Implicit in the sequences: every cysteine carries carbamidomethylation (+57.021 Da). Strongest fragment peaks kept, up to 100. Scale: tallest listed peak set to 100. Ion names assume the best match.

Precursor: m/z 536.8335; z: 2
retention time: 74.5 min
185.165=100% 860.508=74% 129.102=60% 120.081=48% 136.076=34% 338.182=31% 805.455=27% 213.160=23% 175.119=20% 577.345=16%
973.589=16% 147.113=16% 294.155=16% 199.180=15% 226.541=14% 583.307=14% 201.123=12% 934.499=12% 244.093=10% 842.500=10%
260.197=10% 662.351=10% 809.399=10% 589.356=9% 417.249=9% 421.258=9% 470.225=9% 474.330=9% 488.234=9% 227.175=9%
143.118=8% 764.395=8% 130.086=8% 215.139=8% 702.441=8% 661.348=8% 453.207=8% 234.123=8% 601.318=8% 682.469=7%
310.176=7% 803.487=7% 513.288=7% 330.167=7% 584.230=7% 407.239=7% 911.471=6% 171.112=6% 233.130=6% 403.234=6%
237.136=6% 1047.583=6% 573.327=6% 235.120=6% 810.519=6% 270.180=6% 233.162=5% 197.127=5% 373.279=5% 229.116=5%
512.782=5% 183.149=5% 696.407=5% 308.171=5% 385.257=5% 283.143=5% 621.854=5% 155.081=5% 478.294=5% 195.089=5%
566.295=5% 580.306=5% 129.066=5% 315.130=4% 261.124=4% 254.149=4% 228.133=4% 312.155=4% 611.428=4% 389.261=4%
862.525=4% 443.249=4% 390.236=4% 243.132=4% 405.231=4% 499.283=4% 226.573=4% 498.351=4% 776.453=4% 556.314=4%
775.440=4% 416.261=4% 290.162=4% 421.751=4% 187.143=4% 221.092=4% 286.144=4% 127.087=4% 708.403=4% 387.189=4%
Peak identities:
- y1 +K, 147.113
- y2 +L, 260.197
- y3 +I, 373.279
- y4 +T, 474.330
- y5 +D, 589.356
- y6 +L, 702.441
- y7 +T, 803.487
- y8 +G, 860.508
- y9 +L, 973.589
- b2 +VL, 213.160
- b3 +G, 270.180
- y1-H2O, 129.102
- y1-NH3, 130.086
- y8-H2O, 842.500
- y8-H2O²⁺, 421.751
- y9-H2O²⁺, 478.294
- a2, 185.165
- TLD-H2O internal, 312.155
- TLD internal, 330.167
- GTLD internal, 387.189
- LDTI internal, 443.249
Call: VLGTLDTILK [confident, 99%]
Molecular formula: C49H89N11O15
Monoisotopic mass: 1071.6540 Da
Explained intensity: 38%
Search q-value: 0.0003
From protein: Glycoamylase-like domain-containing protein (Ferpe_0807, H9UBN0)
Residues: 96-105
Species: Fervidobacterium pennivorans

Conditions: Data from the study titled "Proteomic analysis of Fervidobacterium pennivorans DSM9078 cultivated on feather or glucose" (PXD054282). Derived from Fervidobacterium pennivorans DSM 9078. Experimental condition: strain: DSM 9078; genome: CP003260. The digest was prepared with trypsin. Spectra were acquired on Orbitrap Exploris 480.